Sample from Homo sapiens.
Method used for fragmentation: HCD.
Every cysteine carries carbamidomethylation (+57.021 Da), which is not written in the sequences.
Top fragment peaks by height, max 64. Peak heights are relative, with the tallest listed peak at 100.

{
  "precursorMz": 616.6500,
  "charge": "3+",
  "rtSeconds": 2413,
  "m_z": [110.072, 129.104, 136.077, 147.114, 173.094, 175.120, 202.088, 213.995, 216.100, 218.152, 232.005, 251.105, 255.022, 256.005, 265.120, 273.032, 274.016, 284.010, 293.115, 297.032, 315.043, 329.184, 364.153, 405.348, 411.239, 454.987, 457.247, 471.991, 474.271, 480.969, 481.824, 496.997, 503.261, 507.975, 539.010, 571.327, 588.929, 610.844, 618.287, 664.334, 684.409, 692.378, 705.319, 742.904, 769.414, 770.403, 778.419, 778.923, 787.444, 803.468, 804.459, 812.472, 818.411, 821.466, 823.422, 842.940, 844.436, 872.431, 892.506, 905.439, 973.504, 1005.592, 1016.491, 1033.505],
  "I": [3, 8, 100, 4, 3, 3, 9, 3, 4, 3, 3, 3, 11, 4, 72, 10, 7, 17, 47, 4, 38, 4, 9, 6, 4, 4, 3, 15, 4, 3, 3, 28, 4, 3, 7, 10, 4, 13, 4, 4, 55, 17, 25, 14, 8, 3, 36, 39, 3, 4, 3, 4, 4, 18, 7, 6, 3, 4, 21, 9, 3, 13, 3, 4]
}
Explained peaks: y1 +K = 147.11; y2 +A = 218.15; y4 +QQ = 474.27; y6 +PI = 684.41; y7 +H = 821.47; y7(2+) = 411.24; y8 +A = 892.51; y9 +L = 1005.59; y11(2+) +SQ = 610.84; y12(2+) +Y = 692.38; y13(2+) +T = 742.90; y14(2+) +A = 778.42; y15(2+) +E = 842.94; b2 +YE = 293.12; b3 +A = 364.15; y1-H2O = 129.10; y3-NH3 = 329.18; y4-NH3 = 457.25; y14-H2O(2+) = 769.41; a2 = 265.12; int AT = 173.09; int SQ = 216.10; int YS = 251.11; H immonium = 110.07; Y immonium = 136.08; y14(2+) M+1 = 778.92
Rank 1: YEATYSQLAHPIQQAK
Match probability: 90%
Other possibilities: none found
Modifications: none
Elemental formula: C83H126N22O26
Share of listed intensity explained: 64%
Protein match: Mitochondrial import inner membrane translocase subunit TIM44 (TIMM44, O43615)
Protein's organism: Homo sapiens
Observed mass: 1846.928 Da